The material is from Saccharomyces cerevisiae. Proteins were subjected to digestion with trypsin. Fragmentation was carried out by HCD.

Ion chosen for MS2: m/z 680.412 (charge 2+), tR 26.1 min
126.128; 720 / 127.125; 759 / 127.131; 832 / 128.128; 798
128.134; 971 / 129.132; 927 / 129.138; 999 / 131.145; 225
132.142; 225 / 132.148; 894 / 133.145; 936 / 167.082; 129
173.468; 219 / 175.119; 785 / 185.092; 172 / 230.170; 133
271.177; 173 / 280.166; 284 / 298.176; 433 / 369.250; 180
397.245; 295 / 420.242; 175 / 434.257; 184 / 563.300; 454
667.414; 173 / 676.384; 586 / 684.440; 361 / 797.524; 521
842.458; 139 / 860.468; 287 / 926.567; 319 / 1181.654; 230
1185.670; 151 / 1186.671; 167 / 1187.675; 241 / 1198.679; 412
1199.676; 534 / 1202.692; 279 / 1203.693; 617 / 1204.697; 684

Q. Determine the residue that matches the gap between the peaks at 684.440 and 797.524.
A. The distance between the peaks is 113.084, which fits the residue mass of leucine or isoleucine (L/I), 113.084.

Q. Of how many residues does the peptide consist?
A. 9 residues.

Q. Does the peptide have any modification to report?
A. Yes, record an iTRAQ 8-plex tag on the N-terminus.

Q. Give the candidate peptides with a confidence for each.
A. (+304.21)-EELPSLVLR (prob. 0.99)

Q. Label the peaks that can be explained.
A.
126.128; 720 [n/a] / 127.125; 759 [n/a] / 127.131; 832 [n/a] / 128.128; 798 [n/a]
128.134; 971 [n/a] / 129.132; 927 [n/a] / 129.138; 999 [n/a] / 131.145; 225 [n/a]
132.142; 225 [n/a] / 132.148; 894 [n/a] / 133.145; 936 [n/a] / 167.082; 129 [n/a]
173.468; 219 [n/a] / 175.119; 785 [y1] / 185.092; 172 [n/a] / 230.170; 133 [n/a]
271.177; 173 [y2-NH3] / 280.166; 284 [int(LPS-H2O)] / 298.176; 433 [int(LPS)] / 369.250; 180 [n/a]
397.245; 295 [int(PSLV)] / 420.242; 175 [n/a] / 434.257; 184 [b1] / 563.300; 454 [b2]
667.414; 173 [y6-NH3] / 676.384; 586 [b3] / 684.440; 361 [y6] / 797.524; 521 [y7]
842.458; 139 [b5-H2O] / 860.468; 287 [b5] / 926.567; 319 [y8] / 1181.654; 230 [n/a]
1185.670; 151 [n/a] / 1186.671; 167 [n/a] / 1187.675; 241 [n/a] / 1198.679; 412 [n/a]
1199.676; 534 [n/a] / 1202.692; 279 [n/a] / 1203.693; 617 [n/a] / 1204.697; 684 [n/a]

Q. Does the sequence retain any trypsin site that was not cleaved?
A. None were missed.